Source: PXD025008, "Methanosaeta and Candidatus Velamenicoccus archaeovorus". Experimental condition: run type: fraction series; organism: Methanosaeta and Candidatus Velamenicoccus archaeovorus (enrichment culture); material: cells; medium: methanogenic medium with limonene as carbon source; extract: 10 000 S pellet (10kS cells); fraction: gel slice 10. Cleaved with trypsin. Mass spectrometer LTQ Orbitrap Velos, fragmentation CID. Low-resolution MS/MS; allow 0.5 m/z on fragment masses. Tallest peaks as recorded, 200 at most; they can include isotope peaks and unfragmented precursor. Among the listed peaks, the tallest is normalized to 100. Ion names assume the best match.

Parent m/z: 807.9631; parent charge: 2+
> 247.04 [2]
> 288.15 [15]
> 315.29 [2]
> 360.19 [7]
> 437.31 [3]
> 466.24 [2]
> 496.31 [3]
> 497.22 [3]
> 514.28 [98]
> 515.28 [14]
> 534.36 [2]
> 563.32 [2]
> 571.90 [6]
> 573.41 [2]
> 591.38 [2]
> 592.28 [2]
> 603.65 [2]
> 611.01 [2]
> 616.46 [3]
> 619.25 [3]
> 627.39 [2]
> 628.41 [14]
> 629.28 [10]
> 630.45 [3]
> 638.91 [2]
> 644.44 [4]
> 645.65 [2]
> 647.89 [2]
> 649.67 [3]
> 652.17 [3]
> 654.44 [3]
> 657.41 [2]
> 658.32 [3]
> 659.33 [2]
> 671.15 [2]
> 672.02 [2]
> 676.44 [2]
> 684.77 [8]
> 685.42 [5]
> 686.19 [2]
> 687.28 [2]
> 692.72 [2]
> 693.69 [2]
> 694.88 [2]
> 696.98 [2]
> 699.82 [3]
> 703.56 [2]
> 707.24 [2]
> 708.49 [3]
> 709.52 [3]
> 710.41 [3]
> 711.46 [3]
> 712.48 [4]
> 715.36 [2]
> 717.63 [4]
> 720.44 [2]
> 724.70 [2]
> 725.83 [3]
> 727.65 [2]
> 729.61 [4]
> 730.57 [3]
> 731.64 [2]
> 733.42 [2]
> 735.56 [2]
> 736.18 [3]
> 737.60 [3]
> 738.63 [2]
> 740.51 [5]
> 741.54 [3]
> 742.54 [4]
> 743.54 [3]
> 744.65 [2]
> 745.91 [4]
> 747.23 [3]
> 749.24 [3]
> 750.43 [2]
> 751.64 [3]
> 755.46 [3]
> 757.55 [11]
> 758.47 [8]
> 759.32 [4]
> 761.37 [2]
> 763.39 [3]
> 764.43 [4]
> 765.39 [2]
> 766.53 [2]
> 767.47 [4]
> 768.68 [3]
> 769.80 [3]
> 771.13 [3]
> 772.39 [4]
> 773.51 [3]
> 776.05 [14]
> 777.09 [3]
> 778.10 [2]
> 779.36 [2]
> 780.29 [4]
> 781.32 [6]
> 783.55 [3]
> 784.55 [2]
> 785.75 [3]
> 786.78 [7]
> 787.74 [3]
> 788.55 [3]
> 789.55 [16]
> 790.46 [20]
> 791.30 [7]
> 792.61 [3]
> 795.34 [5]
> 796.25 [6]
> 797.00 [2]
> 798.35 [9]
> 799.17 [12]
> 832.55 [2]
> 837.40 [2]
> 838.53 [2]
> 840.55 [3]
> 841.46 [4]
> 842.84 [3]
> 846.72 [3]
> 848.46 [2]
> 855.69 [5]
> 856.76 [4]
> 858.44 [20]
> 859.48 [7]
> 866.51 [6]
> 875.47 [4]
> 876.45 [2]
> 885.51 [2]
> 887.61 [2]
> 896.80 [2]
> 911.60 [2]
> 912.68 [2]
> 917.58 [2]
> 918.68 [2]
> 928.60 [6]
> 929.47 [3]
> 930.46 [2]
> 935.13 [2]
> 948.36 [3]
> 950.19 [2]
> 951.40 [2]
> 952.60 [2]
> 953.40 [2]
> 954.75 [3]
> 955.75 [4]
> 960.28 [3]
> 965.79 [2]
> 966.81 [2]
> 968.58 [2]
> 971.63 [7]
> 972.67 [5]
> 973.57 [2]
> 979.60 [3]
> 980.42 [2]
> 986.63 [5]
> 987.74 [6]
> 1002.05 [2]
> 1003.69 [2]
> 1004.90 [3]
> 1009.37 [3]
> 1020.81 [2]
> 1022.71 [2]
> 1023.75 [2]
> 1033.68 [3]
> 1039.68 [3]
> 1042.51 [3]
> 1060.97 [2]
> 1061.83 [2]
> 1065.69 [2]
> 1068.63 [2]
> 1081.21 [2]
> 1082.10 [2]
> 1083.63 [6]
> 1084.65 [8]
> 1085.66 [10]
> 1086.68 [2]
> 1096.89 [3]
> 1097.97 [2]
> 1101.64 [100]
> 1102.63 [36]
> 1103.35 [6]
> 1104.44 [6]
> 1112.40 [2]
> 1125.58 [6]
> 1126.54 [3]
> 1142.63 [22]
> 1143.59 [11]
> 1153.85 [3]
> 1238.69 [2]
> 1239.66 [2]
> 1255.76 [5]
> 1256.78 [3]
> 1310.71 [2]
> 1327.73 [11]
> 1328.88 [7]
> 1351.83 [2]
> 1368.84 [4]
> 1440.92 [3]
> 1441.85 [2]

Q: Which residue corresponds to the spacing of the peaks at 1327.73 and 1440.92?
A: Gap of 113.19 observed, consistent with residue mass 113.08 for leucine or isoleucine (L/I).

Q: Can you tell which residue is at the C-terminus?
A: Arginine [R].

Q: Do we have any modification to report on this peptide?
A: No modification to report.

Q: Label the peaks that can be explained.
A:
288.15: y2 +LR
514.28: y4 +PE
971.63: y8
1085.66: y9 +N
1142.63: y10 +G
1255.76: y11 +I
628.41: y11(2+)
1368.84: y12 +L
684.77: y12(2+)
360.19: b3 +VFL
644.44: b6 +IGN
986.63: b9 +LTK
1101.64: b10 +D
1327.73: b12 +PE
1440.92: b13 +L
627.39: b6-17
968.58: b9-18
1083.63: b10-18
1084.65: b10-17
757.55: b7 or y6
858.44: y7 or b8
799.17: prec-18(2+)
515.28: y4 isotope
972.67: y8 isotope
1086.68: y9 isotope
1102.63: b10 isotope
1143.59: y10 isotope
1256.78: y11 isotope
1328.88: b12 isotope
1441.85: b13 isotope

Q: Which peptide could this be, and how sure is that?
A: VFLIGNLTKDPELR
Confidence in the match: 0.99
Alternatives: -

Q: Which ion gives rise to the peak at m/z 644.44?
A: m/z 644.44 is b6: the first 6 residues (VFLIGN), charge 1+.

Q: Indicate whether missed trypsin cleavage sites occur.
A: Missed cleavage count: 1; located after K9.